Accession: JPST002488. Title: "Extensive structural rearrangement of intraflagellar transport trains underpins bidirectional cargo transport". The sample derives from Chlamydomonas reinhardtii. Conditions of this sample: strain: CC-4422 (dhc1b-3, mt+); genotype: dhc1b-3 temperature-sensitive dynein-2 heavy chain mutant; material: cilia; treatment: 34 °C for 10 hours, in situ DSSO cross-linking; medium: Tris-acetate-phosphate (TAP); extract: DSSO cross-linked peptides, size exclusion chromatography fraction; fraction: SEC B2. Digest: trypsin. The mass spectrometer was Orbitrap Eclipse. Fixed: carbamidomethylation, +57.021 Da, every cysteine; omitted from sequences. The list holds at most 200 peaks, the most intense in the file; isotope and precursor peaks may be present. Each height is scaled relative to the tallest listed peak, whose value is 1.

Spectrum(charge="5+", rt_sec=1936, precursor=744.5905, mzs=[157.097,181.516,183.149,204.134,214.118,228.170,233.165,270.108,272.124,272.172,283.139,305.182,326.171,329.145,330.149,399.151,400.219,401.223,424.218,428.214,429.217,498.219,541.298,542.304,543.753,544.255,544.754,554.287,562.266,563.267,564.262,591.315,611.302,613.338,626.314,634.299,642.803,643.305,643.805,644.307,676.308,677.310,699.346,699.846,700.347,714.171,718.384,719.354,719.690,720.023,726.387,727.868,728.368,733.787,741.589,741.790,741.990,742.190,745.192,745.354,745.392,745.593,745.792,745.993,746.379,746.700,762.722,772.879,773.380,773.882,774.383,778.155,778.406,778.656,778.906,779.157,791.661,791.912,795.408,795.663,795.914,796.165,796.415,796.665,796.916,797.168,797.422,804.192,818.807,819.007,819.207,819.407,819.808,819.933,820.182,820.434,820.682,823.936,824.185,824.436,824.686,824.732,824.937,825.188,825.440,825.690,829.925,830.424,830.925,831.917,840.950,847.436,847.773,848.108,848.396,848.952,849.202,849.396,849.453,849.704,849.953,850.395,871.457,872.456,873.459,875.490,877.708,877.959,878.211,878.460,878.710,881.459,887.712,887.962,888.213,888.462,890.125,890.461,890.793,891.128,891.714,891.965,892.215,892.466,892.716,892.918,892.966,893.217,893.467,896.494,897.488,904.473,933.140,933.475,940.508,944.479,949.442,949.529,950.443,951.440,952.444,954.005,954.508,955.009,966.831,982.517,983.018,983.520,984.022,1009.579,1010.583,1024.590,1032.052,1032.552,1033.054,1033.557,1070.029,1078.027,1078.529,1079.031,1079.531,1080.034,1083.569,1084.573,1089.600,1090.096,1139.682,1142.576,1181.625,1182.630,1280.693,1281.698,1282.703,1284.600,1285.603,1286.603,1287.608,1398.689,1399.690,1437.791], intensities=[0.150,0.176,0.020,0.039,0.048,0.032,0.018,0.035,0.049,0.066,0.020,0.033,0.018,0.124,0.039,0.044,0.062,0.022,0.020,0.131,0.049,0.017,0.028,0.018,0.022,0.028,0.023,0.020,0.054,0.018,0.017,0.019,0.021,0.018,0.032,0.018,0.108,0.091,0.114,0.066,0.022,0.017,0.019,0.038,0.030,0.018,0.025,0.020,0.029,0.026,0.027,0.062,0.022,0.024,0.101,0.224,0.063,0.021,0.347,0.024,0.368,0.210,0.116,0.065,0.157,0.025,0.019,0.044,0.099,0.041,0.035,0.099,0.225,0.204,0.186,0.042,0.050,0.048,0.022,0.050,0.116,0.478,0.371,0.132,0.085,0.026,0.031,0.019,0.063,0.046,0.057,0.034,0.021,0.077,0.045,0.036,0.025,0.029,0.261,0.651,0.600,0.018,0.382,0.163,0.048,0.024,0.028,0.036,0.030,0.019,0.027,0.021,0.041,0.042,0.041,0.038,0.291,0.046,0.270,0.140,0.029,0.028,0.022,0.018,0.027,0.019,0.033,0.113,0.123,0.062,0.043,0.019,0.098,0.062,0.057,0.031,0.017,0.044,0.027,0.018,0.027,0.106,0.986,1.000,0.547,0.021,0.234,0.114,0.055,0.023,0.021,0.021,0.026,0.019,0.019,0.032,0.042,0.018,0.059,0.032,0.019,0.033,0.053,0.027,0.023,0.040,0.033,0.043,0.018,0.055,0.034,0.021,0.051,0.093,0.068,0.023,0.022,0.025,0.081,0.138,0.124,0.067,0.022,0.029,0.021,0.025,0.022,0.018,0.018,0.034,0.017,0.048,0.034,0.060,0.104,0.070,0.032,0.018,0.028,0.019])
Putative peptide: GVGDVLAGRVEQGVVKPGDEVIFLPTHTTANPCTGK [90%]
Modified residues: only the fixed ones
Chemical formula: C162H264N46O52S
Monoisotopic mass: 3717.9148 Da
Bond coverage: 17 of 35
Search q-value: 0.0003
Observed mass: 3717.916 Da
Peak assignments:
157.10: b2
204.13: y2
214.12: b3
305.18: y3
329.15: b4
330.15: b4 iso1
400.22: a5
401.22: a5 iso1
428.21: b5
429.22: b5 iso1
541.30: b6
542.30: b6 iso1
543.75: y10²⁺
544.26: y5-H2O
562.27: y5
563.27: y5 iso1
591.32: b12²⁺
642.80: y12²⁺
643.31: y12²⁺ iso1
643.81: y12²⁺ iso2
644.31: y12²⁺ iso3
676.31: y6
677.31: y6 iso1
699.35: y13²⁺
772.88: y14²⁺
848.40: y8
949.44: y9
1078.03: y20²⁺
1181.63: b12
1284.60: y12